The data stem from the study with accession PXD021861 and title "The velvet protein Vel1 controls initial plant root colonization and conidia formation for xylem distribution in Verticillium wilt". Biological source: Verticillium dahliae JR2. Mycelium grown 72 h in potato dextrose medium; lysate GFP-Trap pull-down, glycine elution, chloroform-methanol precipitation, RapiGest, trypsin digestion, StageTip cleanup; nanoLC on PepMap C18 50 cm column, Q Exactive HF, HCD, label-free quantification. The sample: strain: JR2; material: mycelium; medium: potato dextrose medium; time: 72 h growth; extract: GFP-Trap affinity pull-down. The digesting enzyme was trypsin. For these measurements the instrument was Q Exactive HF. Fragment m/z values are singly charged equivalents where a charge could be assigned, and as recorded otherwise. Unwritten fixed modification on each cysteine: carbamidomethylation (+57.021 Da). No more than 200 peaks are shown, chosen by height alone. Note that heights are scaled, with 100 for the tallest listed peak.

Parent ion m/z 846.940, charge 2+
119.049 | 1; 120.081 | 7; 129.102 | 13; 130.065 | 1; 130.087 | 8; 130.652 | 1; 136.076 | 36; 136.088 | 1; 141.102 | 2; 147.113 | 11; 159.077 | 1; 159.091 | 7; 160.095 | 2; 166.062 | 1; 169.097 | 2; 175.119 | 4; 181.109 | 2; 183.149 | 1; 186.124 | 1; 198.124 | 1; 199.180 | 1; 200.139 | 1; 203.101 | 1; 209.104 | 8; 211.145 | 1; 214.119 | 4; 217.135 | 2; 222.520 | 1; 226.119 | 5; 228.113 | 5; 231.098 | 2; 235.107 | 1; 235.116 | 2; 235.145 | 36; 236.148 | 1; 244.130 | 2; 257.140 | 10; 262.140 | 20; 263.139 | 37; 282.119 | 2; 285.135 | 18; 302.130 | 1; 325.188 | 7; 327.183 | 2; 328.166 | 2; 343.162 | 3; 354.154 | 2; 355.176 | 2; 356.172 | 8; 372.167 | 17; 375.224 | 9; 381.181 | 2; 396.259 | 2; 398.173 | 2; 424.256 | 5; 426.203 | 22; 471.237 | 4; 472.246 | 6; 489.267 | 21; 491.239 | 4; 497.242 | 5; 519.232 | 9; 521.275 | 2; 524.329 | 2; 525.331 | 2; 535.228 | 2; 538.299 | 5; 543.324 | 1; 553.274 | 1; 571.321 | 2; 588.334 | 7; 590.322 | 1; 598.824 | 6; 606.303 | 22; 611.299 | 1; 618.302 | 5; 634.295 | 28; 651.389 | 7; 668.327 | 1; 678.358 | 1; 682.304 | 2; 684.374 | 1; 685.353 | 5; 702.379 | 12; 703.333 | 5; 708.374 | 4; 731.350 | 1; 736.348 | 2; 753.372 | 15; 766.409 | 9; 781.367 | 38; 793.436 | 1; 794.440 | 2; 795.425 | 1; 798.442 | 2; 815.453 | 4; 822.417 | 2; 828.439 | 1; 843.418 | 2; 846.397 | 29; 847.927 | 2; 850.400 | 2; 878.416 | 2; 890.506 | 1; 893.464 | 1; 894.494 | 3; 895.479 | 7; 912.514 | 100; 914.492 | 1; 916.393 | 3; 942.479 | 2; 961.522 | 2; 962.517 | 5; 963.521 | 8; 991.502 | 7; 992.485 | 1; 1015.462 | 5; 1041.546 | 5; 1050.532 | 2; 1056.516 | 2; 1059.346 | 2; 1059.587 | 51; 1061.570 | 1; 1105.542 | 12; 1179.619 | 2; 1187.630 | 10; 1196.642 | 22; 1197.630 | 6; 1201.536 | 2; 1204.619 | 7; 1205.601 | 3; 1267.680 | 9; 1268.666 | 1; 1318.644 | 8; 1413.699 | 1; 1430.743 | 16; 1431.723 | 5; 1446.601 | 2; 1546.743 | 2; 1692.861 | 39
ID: YVYAHFPINVNLDK
Estimated confidence: firm, 99%
PTMs: none
Calculated mass: 1691.8671 Da
Share of listed intensity explained: 73%
Bond coverage: 12 of 13
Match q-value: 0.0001
Source protein: Large ribosomal subunit protein uL6 alpha-beta domain-containing protein (BJF96_g2285, A0A2J8ETP8)
Protein's organism: Verticillium dahliae
Residues the ladder does not order: Y1-V2
Peak identities: 120.081 = immonium F, 129.102 = y1-H2O, 130.087 = y1-NH3, 136.076 = immonium Y, 147.113 = y1, 181.109 = internal-AH-CO, 183.149 = internal-PI-CO, 186.124 = internal-NV-CO, 209.104 = internal-AH, 211.145 = internal-PI, 214.119 = internal-NV, 235.107 = internal-YA, 235.145 = a2, 236.148 = a2 M+1, 244.130 = y2-H2O, 257.140 = internal-HF-CO, 262.140 = y2, 263.139 = b2, 285.135 = internal-HF, 325.188 = internal-PIN, 343.162 = internal-NLD, 356.172 = internal-AHF, 372.167 = internal-YAH, 375.224 = y3, 424.256 = internal-PINV, 426.203 = b3, 471.237 = internal-VYAH, 472.246 = y4-NH3, 489.267 = y4, 497.242 = b4, 519.232 = internal-YAHF, 538.299 = internal-PINVN, 553.274 = b9++, 588.334 = y5, 598.824 = y10++, 606.303 = a5, 634.295 = b5, 684.374 = y6-H2O, 685.353 = y6-NH3, 702.379 = y6, 753.372 = a6, 781.367 = b6, 798.442 = y7-NH3, 815.453 = y7, 878.416 = b7, 894.494 = y8-H2O, 895.479 = y8-NH3, 912.514 = y8, 991.502 = b8, 1059.587 = y9, 1105.542 = b9, 1179.619 = y10-NH3, 1196.642 = y10, 1204.619 = b10, 1267.680 = y11, 1318.644 = b11, 1413.699 = y12-NH3, 1430.743 = y12